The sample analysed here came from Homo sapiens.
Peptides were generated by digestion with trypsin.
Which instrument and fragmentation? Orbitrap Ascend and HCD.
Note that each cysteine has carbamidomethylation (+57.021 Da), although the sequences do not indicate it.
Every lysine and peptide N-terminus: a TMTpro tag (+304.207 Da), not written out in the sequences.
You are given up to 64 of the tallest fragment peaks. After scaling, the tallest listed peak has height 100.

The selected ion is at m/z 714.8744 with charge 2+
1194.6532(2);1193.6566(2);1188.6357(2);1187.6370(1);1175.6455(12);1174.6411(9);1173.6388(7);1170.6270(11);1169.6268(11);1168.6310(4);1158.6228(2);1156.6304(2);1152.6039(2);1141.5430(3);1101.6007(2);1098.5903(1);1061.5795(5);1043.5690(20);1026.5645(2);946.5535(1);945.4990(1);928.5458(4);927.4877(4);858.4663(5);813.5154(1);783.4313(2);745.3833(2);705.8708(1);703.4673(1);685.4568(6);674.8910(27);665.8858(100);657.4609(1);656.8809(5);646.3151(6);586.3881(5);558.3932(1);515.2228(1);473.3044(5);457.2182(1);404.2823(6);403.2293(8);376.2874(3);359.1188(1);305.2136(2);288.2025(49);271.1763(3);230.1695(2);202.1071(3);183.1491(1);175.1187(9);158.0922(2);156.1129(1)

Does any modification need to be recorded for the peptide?
Yes. To report: phosphorylation on S2.

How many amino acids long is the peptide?
10 amino acid residues.

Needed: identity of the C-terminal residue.
That is arginine (R).

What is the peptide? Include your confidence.
VS(ph)LVGADDLR, firm

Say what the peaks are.
y1-17 (158.0922), y1 (175.1187), y2-17 (271.1763), y2 (288.2025), tag ion (305.2136), internal-GADD (359.1188), a1 (376.2874), y3 (403.2293), b1 (404.2823), b2-98 (473.3044), b3-98 (586.3881), y6 (646.3151), p-98^2+ (665.8858), b4-98 (685.4568), p-18^2+ (705.8708), y7 (745.3833), b4 (783.4313), b6-98 (813.5154), y8 (858.4663), y9-98 (927.4877), b7-98 (928.5458), b8-98 (1043.5690), b8 (1141.5430)